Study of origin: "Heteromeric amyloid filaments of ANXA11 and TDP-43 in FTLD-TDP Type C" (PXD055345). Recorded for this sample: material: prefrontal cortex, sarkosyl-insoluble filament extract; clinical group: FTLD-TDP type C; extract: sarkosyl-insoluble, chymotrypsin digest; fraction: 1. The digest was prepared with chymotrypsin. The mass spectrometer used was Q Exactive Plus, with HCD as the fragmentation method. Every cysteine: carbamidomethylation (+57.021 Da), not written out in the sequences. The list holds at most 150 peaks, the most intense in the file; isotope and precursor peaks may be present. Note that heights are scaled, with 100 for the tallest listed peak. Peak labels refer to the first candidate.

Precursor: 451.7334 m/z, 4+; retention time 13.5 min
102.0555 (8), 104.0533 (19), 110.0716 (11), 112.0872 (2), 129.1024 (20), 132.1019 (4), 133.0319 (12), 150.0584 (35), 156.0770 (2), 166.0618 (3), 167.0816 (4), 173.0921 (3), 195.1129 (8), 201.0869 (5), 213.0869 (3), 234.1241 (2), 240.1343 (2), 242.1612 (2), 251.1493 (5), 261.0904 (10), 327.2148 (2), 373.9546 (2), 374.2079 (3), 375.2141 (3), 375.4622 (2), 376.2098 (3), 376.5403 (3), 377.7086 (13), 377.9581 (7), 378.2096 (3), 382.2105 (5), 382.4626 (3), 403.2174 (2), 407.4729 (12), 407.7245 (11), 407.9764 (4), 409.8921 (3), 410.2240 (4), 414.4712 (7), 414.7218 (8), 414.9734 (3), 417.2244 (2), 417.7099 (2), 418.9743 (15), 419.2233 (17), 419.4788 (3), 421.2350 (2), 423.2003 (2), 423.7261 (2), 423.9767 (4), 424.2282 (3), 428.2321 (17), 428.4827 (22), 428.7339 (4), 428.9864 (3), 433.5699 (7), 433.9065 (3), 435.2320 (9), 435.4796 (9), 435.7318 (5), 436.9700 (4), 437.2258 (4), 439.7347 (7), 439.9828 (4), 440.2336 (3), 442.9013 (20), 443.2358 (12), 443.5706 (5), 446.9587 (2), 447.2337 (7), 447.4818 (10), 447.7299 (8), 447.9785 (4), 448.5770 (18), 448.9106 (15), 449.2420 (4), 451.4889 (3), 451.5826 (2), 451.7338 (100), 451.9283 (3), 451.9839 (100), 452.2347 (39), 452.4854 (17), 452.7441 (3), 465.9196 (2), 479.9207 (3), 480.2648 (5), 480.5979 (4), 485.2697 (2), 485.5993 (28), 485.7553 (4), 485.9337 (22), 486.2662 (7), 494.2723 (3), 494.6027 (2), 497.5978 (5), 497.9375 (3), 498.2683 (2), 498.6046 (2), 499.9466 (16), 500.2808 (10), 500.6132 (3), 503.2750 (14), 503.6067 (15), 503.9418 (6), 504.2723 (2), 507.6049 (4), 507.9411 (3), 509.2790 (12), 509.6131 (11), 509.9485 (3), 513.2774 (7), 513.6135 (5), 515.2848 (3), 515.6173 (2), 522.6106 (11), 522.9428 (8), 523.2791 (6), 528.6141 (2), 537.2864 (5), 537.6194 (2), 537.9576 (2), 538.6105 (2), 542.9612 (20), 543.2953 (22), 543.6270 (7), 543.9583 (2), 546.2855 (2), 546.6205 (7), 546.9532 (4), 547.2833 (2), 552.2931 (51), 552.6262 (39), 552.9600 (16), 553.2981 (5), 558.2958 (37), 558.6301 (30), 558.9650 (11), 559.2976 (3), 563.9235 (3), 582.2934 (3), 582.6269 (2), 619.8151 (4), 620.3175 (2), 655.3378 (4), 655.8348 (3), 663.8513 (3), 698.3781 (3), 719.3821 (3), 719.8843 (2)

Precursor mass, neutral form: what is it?
1802.904 Da, from (m/z − 1.00728) × 4.

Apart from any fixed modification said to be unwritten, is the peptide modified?
No, none.

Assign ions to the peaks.
y1 150.0584, y7++ 417.7099, b3 327.2148, b4++ 242.1612, b7++ 421.2350, b8++ 485.7553, b9+++ 376.2098, b10+++ 419.2233, b11++ 663.8513, b11+++ 442.9013, b12+++ 485.5993, b13+++ 509.2790, b14+++ 552.2931, y2-H2O 261.0904, b10-NH3++ 619.8151, b11-NH3++ 655.3378, b12-NH3++ 719.3821, precursor-H2O++++ 447.2337, precursor-NH3++++ 447.4818, precursor++++ 451.7338, internal VRET 486.2662, imm. E 102.0555, imm. M 104.0533, imm. R-NH3 112.0872, b9+++ isotope 376.5403, b11+++ isotope 443.2358, b11+++ 2nd isotope 443.5706, precursor-NH3++++ isotope 447.7299, precursor-NH3++++ 2nd isotope 447.9785, precursor++++ isotope 451.9839, precursor++++ 2nd isotope 452.2347, precursor++++ 3rd isotope 452.4854, b12+++ isotope 485.9337, b13+++ isotope 509.6131, b13+++ 2nd isotope 509.9485, b14+++ isotope 552.6262, b14+++ 2nd isotope 552.9600, b14+++ 3rd isotope 553.2981, b10-NH3++ isotope 620.3175, b11-NH3++ isotope 655.8348, b12-NH3++ isotope 719.8843

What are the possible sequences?
  RAVRETQEREAKAEM - 99%

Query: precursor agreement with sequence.
Compared with the calculated m/z (451.7337), the error amounts to -0.7 ppm.

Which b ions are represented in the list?
b3, b4, b7, b8, b9, b10, b11, b12, b13 and b14.

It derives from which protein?
Coatomer subunit delta (ARCN1, P48444), residues 145 to 159.